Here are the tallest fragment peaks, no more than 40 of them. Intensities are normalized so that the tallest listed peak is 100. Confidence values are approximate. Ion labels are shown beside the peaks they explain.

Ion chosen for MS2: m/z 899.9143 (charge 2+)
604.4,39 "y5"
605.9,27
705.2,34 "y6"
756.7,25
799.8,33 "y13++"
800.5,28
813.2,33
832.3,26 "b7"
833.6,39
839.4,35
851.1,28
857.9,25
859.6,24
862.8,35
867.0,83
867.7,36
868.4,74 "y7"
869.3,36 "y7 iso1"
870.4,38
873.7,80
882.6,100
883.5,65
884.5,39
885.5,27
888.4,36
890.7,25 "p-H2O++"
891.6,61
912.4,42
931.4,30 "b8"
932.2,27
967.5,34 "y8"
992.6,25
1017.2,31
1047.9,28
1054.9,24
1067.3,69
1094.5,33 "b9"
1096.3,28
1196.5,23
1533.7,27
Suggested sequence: SLNYC[Carbamidomethyl]GHVYTPISC[Carbamidomethyl]K
Posterior probability: 90%
Theoretical neutral mass: 1797.8178 Da
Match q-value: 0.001
Protein: Ubiquitin carboxyl-terminal hydrolase 7 (USP7, A0A3Q2L9U6)
Taxon: Equus caballus

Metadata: Sample source (organism): Equus caballus. Protease: trypsin. Mass spectrometer: Orbitrap Fusion. Fragment tolerance: 0.5 m/z.